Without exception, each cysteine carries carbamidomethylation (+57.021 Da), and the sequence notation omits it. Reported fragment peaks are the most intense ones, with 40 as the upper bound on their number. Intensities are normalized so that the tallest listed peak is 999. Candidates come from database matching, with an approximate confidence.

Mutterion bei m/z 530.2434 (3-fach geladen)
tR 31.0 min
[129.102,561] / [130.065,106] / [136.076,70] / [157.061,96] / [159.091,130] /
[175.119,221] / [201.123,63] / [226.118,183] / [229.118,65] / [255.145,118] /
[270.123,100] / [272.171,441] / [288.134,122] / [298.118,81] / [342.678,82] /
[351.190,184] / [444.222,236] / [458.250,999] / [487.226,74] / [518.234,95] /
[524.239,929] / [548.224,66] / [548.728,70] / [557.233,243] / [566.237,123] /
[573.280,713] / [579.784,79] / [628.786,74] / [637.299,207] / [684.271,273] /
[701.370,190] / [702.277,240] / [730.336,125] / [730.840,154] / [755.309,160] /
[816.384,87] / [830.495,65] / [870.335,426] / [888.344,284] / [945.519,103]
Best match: EWDRDADKDWPR
P(correct): 99%
Alternative assignments: none close
Modifications: none
Molecular formula: C69H97N21O23
Calculated mass: 1587.7066 Da
Mass error: +1.1 ppm
Explained intensity: 80%
From protein: Zinc finger CCCH domain-containing protein 13 (ZC3H13, Q5T200)
Protein positions: 1322-1333
Precursor neutral mass: 1587.708 Da
Residues whose order the peaks leave open: R4-D5, A6-D7
Ions assigned:
[129.102,561] unknown / [130.065,106] unknown / [136.076,70] unknown / [157.061,96] unknown / [159.091,130] imm. W /
[175.119,221] y1 / [201.123,63] unknown / [226.118,183] unknown / [229.118,65] unknown / [255.145,118] y2-NH3 /
[270.123,100] unknown / [272.171,441] y2 / [288.134,122] a2 / [298.118,81] b2-H2O / [342.678,82] y5-NH3(2+) /
[351.190,184] y5(2+) / [444.222,236] y7(2+) / [458.250,999] y3 / [487.226,74] y11(3+) / [518.234,95] unknown /
[524.239,929] p-H2O(3+) / [548.224,66] unknown / [548.728,70] unknown / [557.233,243] b9-H2O(2+) / [566.237,123] b9(2+) /
[573.280,713] y4 / [579.784,79] y9(2+) / [628.786,74] y10-NH3(2+) / [637.299,207] y10(2+) / [684.271,273] b5-H2O /
[701.370,190] y5 / [702.277,240] b5 / [730.336,125] y11(2+) / [730.840,154] y11(2+) iso1 / [755.309,160] b6-H2O /
[816.384,87] unknown / [830.495,65] unknown / [870.335,426] b7-H2O / [888.344,284] b7 / [945.519,103] unknown

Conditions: Organism: Homo sapiens. Experimental condition: strain: LoVo. Proteolytic enzyme: trypsin. Frag. method: HCD.